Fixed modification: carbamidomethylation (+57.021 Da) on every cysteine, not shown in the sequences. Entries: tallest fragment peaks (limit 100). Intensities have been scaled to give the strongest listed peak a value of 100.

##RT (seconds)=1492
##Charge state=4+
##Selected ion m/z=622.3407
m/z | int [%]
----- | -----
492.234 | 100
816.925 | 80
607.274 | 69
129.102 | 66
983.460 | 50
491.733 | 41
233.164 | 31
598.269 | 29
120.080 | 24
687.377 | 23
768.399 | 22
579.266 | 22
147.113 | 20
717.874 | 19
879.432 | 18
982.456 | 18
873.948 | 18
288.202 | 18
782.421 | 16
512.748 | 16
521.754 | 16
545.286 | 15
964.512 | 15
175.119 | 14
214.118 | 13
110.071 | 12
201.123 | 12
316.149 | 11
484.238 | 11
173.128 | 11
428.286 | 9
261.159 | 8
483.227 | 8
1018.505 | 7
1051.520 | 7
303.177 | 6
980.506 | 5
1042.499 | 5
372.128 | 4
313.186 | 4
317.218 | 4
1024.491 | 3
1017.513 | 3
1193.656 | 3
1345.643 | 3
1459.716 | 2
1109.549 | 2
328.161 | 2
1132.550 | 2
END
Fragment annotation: 110.071 = imm H | 175.119 = y1 | 288.202 = y2 | 313.186 = internal VVN | 328.161 = internal NVN | 428.286 = b4 | 717.874 = y12^2+ | 768.399 = y13^2+ | 816.925 = y14^2+ | 873.948 = y15^2+ | 980.506 = y17^2+ | 1051.520 = y9
Likeliest peptide: KISVVNVNPTNIRPHSDTPEIR, 0.90
Mods: none; Elemental formula: C107H180N34O34; Error: -2.6 ppm; Matched intensity: 23%; Bonds covered: 9 of 21; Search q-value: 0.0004; Protein's organism: Homo sapiens; Order not fixed by the main ion series: K1-V4, N6-V7, N11-R13, P14-E20

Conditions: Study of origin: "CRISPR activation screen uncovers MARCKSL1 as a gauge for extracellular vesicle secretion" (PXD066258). Sampled organism(s): Homo sapiens. The digest was prepared with trypsin. The experiment used HCD for fragmentation.